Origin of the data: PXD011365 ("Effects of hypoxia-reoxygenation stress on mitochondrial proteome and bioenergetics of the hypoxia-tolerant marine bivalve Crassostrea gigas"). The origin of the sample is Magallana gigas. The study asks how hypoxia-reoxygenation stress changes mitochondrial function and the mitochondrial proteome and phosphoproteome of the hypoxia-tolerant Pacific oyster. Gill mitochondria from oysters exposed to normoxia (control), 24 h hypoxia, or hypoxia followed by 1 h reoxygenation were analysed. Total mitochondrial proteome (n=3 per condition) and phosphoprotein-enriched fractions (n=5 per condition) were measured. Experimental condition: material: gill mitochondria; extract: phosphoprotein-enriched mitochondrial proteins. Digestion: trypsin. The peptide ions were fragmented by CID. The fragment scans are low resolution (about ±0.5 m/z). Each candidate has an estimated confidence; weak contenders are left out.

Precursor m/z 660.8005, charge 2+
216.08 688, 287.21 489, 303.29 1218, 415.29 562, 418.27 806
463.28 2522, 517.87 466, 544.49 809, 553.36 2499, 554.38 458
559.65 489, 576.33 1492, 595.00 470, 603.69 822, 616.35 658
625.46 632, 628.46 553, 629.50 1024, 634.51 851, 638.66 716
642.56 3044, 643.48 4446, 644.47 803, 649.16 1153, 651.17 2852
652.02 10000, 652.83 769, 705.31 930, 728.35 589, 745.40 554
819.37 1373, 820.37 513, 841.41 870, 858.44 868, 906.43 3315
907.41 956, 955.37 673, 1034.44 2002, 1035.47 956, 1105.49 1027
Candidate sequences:
1. NTAQSNELC[Carbamidomethyl]QR (confident, 99%)
Mods: carbamidomethylation on C9
Error: -1.8 ppm
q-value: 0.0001
Assignments: b2 (216.08); b3 (287.21); y2 (303.29); b4 (415.29); y3 (463.28); y8++ (517.87); y9-H2O++ (544.49); y9++ (553.36); y4 (576.33); y10++ (603.69); b6 (616.35); prec-H2O++ (652.02); y5 (705.31); b7-NH3 (728.35); b7 (745.40); y6 (819.37); y6 M+1 (820.37); b8-NH3 (841.41); b8 (858.44); y7 (906.43); y7 M+1 (907.41); y8 (1034.44); y8 M+1 (1035.47); y9 (1105.49)